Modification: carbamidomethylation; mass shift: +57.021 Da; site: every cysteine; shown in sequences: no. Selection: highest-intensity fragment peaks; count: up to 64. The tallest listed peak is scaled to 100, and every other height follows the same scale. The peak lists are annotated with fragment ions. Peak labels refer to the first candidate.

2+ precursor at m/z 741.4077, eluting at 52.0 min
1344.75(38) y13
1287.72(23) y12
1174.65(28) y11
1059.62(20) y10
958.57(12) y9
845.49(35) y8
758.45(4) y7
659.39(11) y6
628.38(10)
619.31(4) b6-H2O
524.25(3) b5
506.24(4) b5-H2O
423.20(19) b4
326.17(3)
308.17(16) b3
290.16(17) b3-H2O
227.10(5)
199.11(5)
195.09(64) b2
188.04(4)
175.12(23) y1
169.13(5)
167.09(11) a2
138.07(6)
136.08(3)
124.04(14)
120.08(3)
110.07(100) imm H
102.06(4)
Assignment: HGLDTISVTGNVLR, 0.99
Formula: C63H108N20O21; Monoisotopic mass: 1480.7998 Da; Error: +0.7 ppm; Observed mass: 1480.801 Da

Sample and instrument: The biological material was derived from Microbacterium sp. Sample details: strain: HG3. Protease: trypsin. Measurements were performed with Q Exactive HF as the instrument.